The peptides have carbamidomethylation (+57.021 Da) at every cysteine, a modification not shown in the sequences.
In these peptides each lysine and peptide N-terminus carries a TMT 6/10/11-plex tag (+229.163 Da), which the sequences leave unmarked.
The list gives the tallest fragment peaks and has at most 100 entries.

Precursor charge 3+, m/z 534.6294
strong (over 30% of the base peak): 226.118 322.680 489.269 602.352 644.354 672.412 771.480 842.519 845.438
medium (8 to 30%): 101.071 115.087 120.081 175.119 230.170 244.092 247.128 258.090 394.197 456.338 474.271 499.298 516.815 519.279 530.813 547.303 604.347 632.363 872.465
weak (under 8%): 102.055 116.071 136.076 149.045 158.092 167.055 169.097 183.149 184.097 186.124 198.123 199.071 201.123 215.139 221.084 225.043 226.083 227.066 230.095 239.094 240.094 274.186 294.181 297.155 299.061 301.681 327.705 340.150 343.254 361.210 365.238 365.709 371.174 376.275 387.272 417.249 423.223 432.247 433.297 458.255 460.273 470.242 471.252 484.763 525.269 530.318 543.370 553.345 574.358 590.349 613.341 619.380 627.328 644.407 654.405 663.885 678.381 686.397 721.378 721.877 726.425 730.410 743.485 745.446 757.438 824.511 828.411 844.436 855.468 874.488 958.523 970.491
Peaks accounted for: 101.071 Imm-Q | 158.092 y1-NH3 | 175.119 y1 | 230.170 cleaved tag | 274.186 y2 | 322.680 y5^2+ | 361.210 b1 | 371.174 internal-IPC | 387.272 y3 | 432.247 b2 | 470.242 internal-PCLV | 489.269 b3 | 547.303 y4 | 574.358 a4 | 602.352 b4 | 627.328 y5-NH3 | 644.354 y5 | 730.410 b5 | 757.438 y6 | 828.411 b6-NH3 | 845.438 b6 | 872.465 y7 | 958.523 b7
Peptide call: MAGLQDIPCLVR (99%)
Mods: only the fixed ones | Precursor error: +2.0 ppm | Matched intensity: 39% | Protein: Chromosome partitioning protein ParB (DQK91_04125, A0A6P1ZJU7) | Order not shown by the fragments: none

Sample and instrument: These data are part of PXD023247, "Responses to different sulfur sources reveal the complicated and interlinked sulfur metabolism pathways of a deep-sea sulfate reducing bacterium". Source organism: Oceanidesulfovibrio marinus. Experimental condition: run type: fraction series; strain: CS1; material: cells. The protease used was trypsin. Fragment spectra were generated by HCD and measured on Q Exactive Plus.